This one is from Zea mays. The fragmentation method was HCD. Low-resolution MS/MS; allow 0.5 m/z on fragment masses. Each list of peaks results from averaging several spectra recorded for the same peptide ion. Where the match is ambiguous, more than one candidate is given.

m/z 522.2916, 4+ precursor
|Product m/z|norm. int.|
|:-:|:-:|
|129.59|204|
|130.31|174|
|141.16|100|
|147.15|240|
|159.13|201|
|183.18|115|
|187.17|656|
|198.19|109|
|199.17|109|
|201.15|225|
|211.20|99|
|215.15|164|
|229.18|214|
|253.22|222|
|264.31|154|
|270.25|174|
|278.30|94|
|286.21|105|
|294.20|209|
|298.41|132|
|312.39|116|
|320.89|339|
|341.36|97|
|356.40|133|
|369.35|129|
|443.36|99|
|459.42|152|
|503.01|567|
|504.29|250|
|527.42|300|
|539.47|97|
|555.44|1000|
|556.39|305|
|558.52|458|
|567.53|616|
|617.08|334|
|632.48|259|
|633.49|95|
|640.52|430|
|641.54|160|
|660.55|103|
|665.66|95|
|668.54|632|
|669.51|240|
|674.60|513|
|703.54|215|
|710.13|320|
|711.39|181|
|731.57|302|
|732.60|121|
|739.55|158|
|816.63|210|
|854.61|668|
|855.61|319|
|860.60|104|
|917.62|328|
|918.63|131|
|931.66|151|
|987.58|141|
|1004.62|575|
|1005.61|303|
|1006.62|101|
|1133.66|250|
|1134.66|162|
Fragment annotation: y1 +K = 147.15, y2 +F = 294.20, y4 +PL = 504.29, y5 +R = 660.55, y6 +A = 731.57, y7 +E = 860.60, y8 +G = 917.62, y8(2+) = 459.42, y9 +S = 1004.62, y9(2+) = 503.01, y10 +E = 1133.66, y10(2+) = 567.53, y11(2+) +V = 617.08, y12(2+) +D = 674.60, y13(2+) +A = 710.13, b2 +LR = 270.25, b3 +V = 369.35, b4 +W = 555.44, b4(2+) = 278.30, b5 +I = 668.54, b6 +A = 739.55, b7 +D = 854.61, a3 = 341.36, a4 = 527.42, a5 = 640.52, imm W = 159.13, b4 iso1 = 556.39, b5 iso1 = 669.51, y6 iso1 = 732.60, b7 iso1 = 855.61, y8 iso1 = 918.63, y9 iso1 = 1005.61, y10 iso1 = 1134.66
Best match: LRVWIADVESGEARPLFK (prob. 99%)
Elemental formula: C96H152N26O26; Calculated mass: 2085.1371 Da; Share of listed intensity explained: 65%; Stretches of unproven order: L1-R2, P15-L16